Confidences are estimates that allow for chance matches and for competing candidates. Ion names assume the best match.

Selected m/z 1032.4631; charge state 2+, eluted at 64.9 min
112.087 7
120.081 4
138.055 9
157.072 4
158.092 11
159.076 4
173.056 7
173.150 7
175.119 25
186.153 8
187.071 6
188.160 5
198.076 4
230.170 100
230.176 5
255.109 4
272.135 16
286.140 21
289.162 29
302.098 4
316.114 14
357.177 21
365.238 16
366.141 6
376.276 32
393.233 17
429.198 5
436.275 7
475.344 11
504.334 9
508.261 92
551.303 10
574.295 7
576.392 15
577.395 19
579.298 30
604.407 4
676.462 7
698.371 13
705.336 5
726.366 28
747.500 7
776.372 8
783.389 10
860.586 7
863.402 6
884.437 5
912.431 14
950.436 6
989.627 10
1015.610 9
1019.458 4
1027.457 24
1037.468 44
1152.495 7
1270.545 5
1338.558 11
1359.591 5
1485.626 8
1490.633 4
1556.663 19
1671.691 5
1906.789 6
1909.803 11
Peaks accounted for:
- 175.119: y1+
- 289.162: y2+
- 574.295: y5+
- 705.336: y6+
- 776.372: y7+
- 863.402: y8+
- 950.436: y9+
- 1037.468: y10+
- 1152.495: y11+
- 1338.558: y13+
- 1485.626: y14+
- 1556.663: y15+
- 1671.691: y16+
- 393.233: b1+
- 508.261: b2+
- 579.298: b3+
- 726.366: b4+
- 783.389: b5+
- 912.431: b6+
- 1027.457: b7+
- 1359.591: b11+
- 1490.633: b12+
- 158.092: y1-NH3+
- 272.135: y2-NH3+
- 1019.458: y10-H2O+
- 1270.545: b10-H2O+
- 365.238: a1+
- 551.303: a3+
- 698.371: a4+
- 884.437: a6+
- 159.076: int(SA)
- 187.071: int(DA)
- 286.140: int(GVE)
- 302.098: int(GED)
- 112.087: imm(R-NH3)
- 120.081: imm(F)
- 230.170: whole tag
Top candidate: (tmt)-YDAFGEDSSSAMGVENR, probability 0.99
Modified residues: a TMT 6/10/11-plex tag on the N-terminus | Formula: C83[13C]4H131N22[15N]O33S | Precursor error: +0.6 ppm | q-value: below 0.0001 | Source protein: Nucleolar protein 58 (NOP58, Q9Y2X3) | Protein's organism: Homo sapiens | Neutral mass: 2062.912 Da | Stretches of unproven order: G13-E15

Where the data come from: Sample origin: Homo sapiens. Sample details: run type: fraction series; material: cells; fraction: 2. Enzymatic digestion was performed using trypsin. Precursors were fragmented using HCD; instrument: Q Exactive HF.